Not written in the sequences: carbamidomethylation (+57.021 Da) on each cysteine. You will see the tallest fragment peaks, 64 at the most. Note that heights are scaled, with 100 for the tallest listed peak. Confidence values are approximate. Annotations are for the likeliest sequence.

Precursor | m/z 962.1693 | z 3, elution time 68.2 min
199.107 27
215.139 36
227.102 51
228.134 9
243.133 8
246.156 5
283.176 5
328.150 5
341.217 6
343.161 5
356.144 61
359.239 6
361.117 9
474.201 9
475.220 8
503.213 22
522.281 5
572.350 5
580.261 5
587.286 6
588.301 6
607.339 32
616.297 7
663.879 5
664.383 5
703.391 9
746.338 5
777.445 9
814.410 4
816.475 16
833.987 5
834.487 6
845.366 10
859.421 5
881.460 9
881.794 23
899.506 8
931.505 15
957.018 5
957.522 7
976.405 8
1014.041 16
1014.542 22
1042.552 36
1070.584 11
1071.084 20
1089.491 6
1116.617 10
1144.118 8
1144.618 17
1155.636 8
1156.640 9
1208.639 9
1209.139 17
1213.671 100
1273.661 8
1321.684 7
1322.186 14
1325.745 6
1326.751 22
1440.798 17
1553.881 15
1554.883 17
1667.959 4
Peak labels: 199.107 (int(PE-CO)); 215.139 (a2); 227.102 (int(PE)); 228.134 (int(LN)); 243.133 (b2); 246.156 (y2); 283.176 (int(PGK)); 341.217 (int(ILN)); 343.161 (int(LND)); 356.144 (int(PEE)); 359.239 (y3); 361.117 (int(NDM)); 474.201 (int(LNDM)); 503.213 (int(PEEF)); 572.350 (y5); 580.261 (b5-H2O); 607.339 (y11^2); 616.297 (int(PEEFL)); 663.879 (y12^2); 664.383 (y12^2 isotope); 703.391 (y6); 777.445 (y14^2); 816.475 (y7); 833.987 (y15^2); 834.487 (y15^2 isotope); 881.460 (y23^3); 881.794 (y23^3 isotope); 899.506 (y16^2); 931.505 (y8); 957.018 (y17^2); 957.522 (y17^2 isotope); 1014.041 (y18^2); 1014.542 (y18^2 isotope); 1070.584 (y19^2); 1071.084 (y19^2 isotope); 1116.617 (y10); 1144.118 (y20^2); 1144.618 (y20^2 isotope); 1208.639 (y21^2); 1209.139 (y21^2 isotope); 1213.671 (y11); 1321.684 (y23^2); 1322.186 (y23^2 isotope); 1326.751 (y12); 1440.798 (y13); 1553.881 (y14); 1554.883 (y14 isotope)
Interpretation: ELPEEFLNDMILNLPGKDIMNVLAR [almost certain, 99%]
Formula: C128H210N32O39S2 | Explained intensity: 84% | Protein: Citrate synthase (Cthe_3027, A3DJU4) | Taxon: Acetivibrio thermocellus

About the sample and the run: The sample: organism: SEM1b microbial consortium (Ruminiclostridium thermocellum, Coprothermobacter proteolyticus, Methanothermobacter thermautotrophicus and others); material: cells from culture; medium: spruce cellulose medium; time: 18 h. Cleaved with trypsin. Mass spectrometer: Q Exactive. Fragmentation method: HCD.